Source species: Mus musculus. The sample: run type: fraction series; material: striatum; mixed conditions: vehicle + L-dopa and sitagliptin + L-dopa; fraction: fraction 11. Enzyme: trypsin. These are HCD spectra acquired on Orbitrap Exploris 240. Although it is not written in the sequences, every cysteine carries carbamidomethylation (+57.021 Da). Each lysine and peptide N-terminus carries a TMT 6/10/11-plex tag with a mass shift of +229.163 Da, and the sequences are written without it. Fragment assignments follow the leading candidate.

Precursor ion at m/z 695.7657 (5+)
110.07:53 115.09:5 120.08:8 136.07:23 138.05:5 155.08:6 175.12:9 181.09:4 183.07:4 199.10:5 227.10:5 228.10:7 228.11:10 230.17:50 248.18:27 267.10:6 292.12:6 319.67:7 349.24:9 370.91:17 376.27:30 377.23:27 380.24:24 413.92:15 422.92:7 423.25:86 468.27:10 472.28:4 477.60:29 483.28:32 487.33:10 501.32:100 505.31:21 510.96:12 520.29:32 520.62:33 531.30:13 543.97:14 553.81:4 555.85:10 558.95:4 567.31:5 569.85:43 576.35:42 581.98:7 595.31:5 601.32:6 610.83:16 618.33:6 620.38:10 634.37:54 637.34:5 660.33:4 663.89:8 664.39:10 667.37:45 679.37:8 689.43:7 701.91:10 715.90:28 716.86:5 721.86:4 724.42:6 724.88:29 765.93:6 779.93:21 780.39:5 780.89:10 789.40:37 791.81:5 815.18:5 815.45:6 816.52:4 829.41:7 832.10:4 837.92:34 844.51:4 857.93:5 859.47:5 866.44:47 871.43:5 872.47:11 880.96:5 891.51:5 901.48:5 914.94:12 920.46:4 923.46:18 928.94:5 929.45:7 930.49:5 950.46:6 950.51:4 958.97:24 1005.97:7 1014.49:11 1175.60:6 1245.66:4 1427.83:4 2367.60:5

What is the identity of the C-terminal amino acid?
Lysine, K.

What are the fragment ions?
376.27: y1
505.31: y2
576.35: y3
689.43: y4
950.51: y6
553.81: y7²⁺
610.83: y8²⁺
667.37: y9²⁺
724.88: y10²⁺
789.40: y11²⁺
837.92: y12²⁺
558.95: y12³⁺
866.44: y13²⁺
923.46: y14²⁺
958.97: y15²⁺
377.23: b1
531.30: b3
501.32: b5²⁺
569.85: b6²⁺
380.24: b6³⁺
634.37: b7²⁺
423.25: b7³⁺
715.90: b8²⁺
477.60: b8³⁺
779.93: b9²⁺
520.29: b9³⁺
815.45: b10²⁺
543.97: b10³⁺
872.47: b11²⁺
581.98: b11³⁺
929.45: b20³⁺
780.89: y11-NH3²⁺
829.41: y12-NH3²⁺
857.93: y13-NH3²⁺
914.94: y14-NH3²⁺
950.46: y15-NH3²⁺
1014.49: y16-NH3²⁺
349.24: a1
155.08: internal PG
199.10: internal PE-CO
227.10: internal PE
267.10: internal HE
292.12: internal YQ
891.51: internal PGIKHE
110.07: H immonium
120.08: F immonium
136.07: Y immonium
230.17: tag ion
520.62: b9³⁺ iso1

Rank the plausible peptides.
FPGIKHEYQANGPEDLNRTCIAEK, near certain, 99%

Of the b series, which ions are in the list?
b1, b3, b5, b6, b7, b8, b9, b10, b11 and b20.

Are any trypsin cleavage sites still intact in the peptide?
2 (after K5 and R18).